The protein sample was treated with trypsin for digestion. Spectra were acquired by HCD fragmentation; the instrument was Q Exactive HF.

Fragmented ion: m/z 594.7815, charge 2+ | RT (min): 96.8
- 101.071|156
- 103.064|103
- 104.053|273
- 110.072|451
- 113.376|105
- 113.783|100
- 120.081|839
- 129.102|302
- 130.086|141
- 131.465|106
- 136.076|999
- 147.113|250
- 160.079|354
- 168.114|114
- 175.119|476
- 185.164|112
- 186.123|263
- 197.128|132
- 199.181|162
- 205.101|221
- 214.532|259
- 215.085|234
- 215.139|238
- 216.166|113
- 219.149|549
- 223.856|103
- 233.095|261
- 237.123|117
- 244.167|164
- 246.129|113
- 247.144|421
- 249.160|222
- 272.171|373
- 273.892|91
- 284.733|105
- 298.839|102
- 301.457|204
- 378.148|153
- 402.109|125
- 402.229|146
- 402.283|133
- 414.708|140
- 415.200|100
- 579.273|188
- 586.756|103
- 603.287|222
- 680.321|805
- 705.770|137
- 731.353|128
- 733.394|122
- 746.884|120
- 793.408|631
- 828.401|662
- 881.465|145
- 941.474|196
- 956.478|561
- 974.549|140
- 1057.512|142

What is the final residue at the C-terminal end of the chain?
Residue: arginine (R).

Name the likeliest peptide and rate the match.
MTYLTMC(+57.02)IR
Confidence: 99%

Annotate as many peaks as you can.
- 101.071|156 n/a
- 103.064|103 n/a
- 104.053|273 imm. M
- 110.072|451 n/a
- 113.376|105 n/a
- 113.783|100 n/a
- 120.081|839 n/a
- 129.102|302 n/a
- 130.086|141 n/a
- 131.465|106 n/a
- 136.076|999 imm. Y
- 147.113|250 n/a
- 160.079|354 n/a
- 168.114|114 n/a
- 175.119|476 y1
- 185.164|112 n/a
- 186.123|263 n/a
- 197.128|132 n/a
- 199.181|162 n/a
- 205.101|221 a2
- 214.532|259 n/a
- 215.085|234 b2-H2O
- 215.139|238 n/a
- 216.166|113 n/a
- 219.149|549 n/a
- 223.856|103 n/a
- 233.095|261 b2
- 237.123|117 n/a
- 244.167|164 n/a
- 246.129|113 n/a
- 247.144|421 n/a
- 249.160|222 n/a
- 272.171|373 n/a
- 273.892|91 n/a
- 284.733|105 n/a
- 298.839|102 n/a
- 301.457|204 n/a
- 378.148|153 b3-H2O
- 402.109|125 n/a
- 402.229|146 n/a
- 402.283|133 n/a
- 414.708|140 n/a
- 415.200|100 n/a
- 579.273|188 y4
- 586.756|103 n/a
- 603.287|222 n/a
- 680.321|805 y5
- 705.770|137 n/a
- 731.353|128 n/a
- 733.394|122 n/a
- 746.884|120 n/a
- 793.408|631 y6
- 828.401|662 n/a
- 881.465|145 n/a
- 941.474|196 n/a
- 956.478|561 y7
- 974.549|140 n/a
- 1057.512|142 y8

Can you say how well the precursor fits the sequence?
From the calculated m/z, 594.7823, an error of -1.4 ppm follows.

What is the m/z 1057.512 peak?
What appears at m/z 1057.512 is y8, namely the last 8 residues (TYLTMCIR), charge 1+.